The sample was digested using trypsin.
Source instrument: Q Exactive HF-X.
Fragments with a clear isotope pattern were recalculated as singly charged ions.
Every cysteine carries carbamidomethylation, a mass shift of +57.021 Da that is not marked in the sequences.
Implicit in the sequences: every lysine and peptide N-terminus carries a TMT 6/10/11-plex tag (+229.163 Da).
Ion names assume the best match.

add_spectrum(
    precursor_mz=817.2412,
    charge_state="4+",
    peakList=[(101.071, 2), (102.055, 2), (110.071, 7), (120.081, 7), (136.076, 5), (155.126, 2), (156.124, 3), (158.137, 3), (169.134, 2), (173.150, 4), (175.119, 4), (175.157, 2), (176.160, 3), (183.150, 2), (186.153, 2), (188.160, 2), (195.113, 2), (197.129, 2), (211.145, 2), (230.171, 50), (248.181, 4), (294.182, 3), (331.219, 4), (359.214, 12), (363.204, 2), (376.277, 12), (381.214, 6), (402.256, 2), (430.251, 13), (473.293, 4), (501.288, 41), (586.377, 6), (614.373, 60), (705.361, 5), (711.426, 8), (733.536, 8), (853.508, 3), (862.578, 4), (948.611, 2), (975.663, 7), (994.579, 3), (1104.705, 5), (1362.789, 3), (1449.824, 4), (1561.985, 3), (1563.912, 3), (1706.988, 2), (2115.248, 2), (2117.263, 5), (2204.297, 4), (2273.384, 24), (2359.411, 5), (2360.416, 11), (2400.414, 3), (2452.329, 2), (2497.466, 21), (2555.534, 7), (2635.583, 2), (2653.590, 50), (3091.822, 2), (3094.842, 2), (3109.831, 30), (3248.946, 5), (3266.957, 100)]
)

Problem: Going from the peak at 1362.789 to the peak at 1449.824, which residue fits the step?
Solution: It works out to 87.035, which fits serine (S) (residue mass 87.032).

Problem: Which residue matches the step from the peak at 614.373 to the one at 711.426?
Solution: The gap equals 97.053 and corresponds to proline (P), which has a residue mass of 97.053.

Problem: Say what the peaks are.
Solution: 376.28 y1 +K, 733.54 y2 +K, 862.58 y3 +E, 975.66 y4 +L, 1104.71 y5 +E, 1362.79 y7 +EE, 1449.82 y8 +S, 2359.41 y15, 2555.53 y17 +PV, 359.21 b1 +E, 430.25 b2 +A, 501.29 b3 +A, 614.37 b4 +L, 711.43 b5 +P, 994.58 b8 +PVS, 1561.99 b11 +PLK, 331.22 a1, 402.26 a2, 473.29 a3, 586.38 a4, 294.18 int. PPV, 381.21 int. PPVS, 102.06 imm E, 230.17 intact tag, 2360.42 y15 13C

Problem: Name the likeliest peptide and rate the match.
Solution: EAALPPVSPLKAALSEEELEKK
Match confidence: very high, 99%

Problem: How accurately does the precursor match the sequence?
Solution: Calculation gives m/z 817.2412, hence an error of 0.0 ppm.

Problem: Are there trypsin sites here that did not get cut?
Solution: Yes, 2: after K11 and K21.

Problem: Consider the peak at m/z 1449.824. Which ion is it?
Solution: The peak at m/z 1449.824 belongs to y8, i.e. the last 8 residues (SEEELEKK), charge 1+.